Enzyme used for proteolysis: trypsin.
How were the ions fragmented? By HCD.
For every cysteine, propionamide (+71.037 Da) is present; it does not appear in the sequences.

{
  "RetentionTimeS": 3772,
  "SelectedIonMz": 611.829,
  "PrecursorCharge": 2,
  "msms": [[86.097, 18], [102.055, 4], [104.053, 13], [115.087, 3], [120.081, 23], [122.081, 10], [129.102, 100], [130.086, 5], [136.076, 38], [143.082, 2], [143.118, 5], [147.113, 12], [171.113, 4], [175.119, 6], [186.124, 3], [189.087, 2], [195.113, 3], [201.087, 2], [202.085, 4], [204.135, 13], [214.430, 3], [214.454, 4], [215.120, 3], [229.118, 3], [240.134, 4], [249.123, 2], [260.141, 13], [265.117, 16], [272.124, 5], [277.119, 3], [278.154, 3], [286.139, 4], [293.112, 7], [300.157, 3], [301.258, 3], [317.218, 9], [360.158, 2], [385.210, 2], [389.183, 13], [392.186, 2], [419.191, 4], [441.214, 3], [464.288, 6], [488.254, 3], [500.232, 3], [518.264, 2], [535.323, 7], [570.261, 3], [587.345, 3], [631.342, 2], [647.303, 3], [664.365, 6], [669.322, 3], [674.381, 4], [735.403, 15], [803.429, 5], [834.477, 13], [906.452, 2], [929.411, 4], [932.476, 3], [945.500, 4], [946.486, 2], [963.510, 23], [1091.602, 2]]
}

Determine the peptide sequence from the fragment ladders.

The 2+ precursor at m/z 611.829 corresponds to a neutral mass of 1221.643 Da.

y ions: C-terminus first, starting mass water plus a proton (19.018):
y1 147.113: +128.095 = K
y2 204.135: +57.022 = G
y3 317.218: +113.083 = L/I
y4 464.288: +147.070 = F
y5 535.323: +71.035 = A
y6 664.365: +129.042 = E
y7 735.403: +71.038 = A
y8 834.477: +99.074 = V
y9 963.510: +129.033 = E
y10 1091.602: +128.092 = K
What remains between the final y ion and the whole peptide (MH+)? 131.05 = M

From the N-terminus, the b series, with one proton (1.007) as its origin:
b2 260.141: +259.134 = a mass that would fit K + M
b3 389.183: +129.042 = E
b4 488.254: +99.071 = V
b? 906.452: +418.198 = an unassigned stretch
The whole peptide (MH+ - H2O) lies 298.19 above the last b ion, matching an unassigned stretch

With a calculated mass of 1221.643 Da, MKEVAEAFLGK is the matched peptide. Telling L from I takes more than these masses.

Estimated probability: 0.99
Annotation: imm L/I = 86.097 | imm E = 102.055 | imm M = 104.053 | imm F = 120.081 | y1-H2O+ = 129.102 | y1-NH3+ = 130.086 | internal VA-CO = 143.118 | y1+ = 147.113 | internal VA = 171.113 | y2-H2O+ = 186.124 | internal AE = 201.087 | y2+ = 204.135 | internal EV = 229.118 | b2+ = 260.141 | internal AEA = 272.124 | internal EVA = 300.157 | y3+ = 317.218 | b3+ = 389.183 | internal AEAF = 419.191 | y4+ = 464.288 | b4+ = 488.254 | y5+ = 535.323 | y6+ = 664.365 | y7+ = 735.403 | y8+ = 834.477 | b8+ = 906.452 | y9-H2O+ = 945.500 | y9-NH3+ = 946.486 | y9+ = 963.510 | y10+ = 1091.602